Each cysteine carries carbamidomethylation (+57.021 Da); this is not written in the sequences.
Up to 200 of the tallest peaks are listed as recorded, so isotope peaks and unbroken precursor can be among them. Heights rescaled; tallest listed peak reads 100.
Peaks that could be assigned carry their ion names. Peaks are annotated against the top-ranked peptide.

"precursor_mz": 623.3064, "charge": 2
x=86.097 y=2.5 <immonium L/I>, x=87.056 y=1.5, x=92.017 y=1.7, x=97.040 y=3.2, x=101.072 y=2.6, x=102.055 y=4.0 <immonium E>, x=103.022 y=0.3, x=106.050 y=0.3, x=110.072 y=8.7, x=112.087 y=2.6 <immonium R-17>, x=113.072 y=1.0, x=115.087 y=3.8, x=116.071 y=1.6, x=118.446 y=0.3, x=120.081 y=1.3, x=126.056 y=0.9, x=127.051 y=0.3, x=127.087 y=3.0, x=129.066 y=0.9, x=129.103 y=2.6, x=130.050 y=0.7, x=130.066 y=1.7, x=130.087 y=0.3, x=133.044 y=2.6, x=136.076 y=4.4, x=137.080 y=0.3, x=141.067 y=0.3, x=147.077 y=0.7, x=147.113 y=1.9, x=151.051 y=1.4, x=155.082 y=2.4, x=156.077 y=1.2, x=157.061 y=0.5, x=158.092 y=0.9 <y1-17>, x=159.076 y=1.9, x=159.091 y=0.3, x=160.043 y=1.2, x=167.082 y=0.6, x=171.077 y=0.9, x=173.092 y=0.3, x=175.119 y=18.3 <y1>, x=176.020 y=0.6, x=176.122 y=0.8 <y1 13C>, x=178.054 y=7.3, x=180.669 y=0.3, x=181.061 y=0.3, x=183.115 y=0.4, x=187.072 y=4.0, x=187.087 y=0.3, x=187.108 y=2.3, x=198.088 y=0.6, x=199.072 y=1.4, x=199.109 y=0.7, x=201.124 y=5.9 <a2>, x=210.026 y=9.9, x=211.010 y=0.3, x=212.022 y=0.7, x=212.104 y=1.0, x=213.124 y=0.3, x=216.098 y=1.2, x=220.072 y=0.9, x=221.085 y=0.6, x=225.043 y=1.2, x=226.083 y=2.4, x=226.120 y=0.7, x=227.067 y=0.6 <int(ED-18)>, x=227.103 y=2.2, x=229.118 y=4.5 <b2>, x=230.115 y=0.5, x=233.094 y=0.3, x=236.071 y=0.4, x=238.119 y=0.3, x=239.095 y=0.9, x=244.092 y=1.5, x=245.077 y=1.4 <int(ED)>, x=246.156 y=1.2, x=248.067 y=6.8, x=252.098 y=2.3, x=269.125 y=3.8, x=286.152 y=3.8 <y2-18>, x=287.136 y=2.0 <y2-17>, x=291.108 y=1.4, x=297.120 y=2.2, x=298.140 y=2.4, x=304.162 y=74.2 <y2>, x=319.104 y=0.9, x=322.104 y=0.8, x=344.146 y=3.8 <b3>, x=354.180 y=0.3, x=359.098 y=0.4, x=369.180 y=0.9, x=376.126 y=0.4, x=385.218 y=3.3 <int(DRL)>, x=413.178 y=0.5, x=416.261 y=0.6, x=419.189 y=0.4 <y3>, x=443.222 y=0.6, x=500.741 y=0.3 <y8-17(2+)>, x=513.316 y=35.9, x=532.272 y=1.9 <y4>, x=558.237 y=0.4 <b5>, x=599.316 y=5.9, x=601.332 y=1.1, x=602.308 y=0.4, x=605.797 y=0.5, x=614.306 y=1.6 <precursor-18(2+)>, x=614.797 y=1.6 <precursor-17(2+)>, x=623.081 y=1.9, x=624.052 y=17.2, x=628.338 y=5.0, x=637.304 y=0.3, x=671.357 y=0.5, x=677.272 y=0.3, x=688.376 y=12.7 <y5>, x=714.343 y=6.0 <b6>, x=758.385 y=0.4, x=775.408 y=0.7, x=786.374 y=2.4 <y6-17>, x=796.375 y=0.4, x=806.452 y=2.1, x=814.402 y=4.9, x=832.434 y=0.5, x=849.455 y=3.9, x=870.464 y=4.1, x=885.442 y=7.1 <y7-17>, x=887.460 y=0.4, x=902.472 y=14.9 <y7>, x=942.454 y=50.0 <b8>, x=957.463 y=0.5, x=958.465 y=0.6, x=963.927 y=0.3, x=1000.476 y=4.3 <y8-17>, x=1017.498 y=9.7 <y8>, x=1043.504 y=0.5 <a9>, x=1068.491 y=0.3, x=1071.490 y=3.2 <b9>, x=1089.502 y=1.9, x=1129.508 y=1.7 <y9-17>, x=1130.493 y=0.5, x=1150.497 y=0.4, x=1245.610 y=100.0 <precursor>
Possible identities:
1. VEDVDRLDQ(+0.98)R - 0.99
PTMs: deamidation on Q9 | Molecular formula: C50H84N16O21 | Monoisotopic mass: 1244.5997 Da | Precursor error: -1.2 ppm | Bonds covered: 7 of 9 | Neutral mass: 1244.598 Da | Order taken from the database: V1-E2, V4-D5

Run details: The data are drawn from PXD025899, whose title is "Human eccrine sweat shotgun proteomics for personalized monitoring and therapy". The sample comes from Homo sapiens. The sample: material: eccrine sweat; clinical group: healthy. The digest was prepared with trypsin. Spectrometer: Q Exactive Plus. The software merged each recognised isotope cluster into one peak at charge 1.